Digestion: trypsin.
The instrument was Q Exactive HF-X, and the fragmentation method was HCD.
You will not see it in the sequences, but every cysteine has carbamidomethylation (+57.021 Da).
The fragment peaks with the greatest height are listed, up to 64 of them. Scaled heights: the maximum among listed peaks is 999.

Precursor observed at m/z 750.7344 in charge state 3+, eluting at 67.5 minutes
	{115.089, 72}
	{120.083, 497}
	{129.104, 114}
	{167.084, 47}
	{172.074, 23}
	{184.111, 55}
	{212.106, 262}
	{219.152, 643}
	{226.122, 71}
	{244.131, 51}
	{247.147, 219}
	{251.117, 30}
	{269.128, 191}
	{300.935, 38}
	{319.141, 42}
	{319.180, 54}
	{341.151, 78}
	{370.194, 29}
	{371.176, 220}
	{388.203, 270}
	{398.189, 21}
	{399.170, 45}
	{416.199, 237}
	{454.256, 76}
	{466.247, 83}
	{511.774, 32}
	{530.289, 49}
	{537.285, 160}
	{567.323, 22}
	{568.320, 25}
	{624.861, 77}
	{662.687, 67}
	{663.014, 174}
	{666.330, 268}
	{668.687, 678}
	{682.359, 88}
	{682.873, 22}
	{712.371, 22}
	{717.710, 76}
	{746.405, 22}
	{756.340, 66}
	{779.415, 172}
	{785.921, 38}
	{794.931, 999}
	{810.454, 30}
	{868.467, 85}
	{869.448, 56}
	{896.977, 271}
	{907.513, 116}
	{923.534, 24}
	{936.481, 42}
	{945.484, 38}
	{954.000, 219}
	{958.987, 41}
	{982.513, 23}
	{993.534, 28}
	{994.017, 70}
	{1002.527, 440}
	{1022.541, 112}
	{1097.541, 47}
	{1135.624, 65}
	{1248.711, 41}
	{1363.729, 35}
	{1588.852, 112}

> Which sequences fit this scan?
* VFPNGFPQDLLDKIEAFSGR, 0.99

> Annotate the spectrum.
120.08 = immonium F; 172.07 = internal-NG; 184.11 = internal-PN-CO; 212.11 = internal-PN; 219.15 = a2; 226.12 = internal-PQ; 244.13 = internal-DK; 247.15 = b2; 269.13 = internal-PNG; 319.18 = y3; 341.15 = internal-PQD; 416.20 = internal-FPNG; 454.26 = y8++; 466.25 = y4; 511.77 = y9++; 537.29 = y5; 567.32 = internal-PQDLL; 568.32 = y10++; 624.86 = y11++; 666.33 = y6; 668.69 = y18+++; 717.71 = y19+++; 746.41 = y13++; 779.42 = y7; 785.92 = y14-H2O++; 794.93 = y14++; 868.47 = y15++; 869.45 = b8-H2O; 896.98 = y16++; 907.51 = y8; 945.48 = y17-NH3++; 954.00 = y17++; 994.02 = y18-NH3++; 1002.53 = y18++; 1022.54 = y9; 1135.62 = y10; 1248.71 = y11; 1363.73 = y12; 1588.85 = y14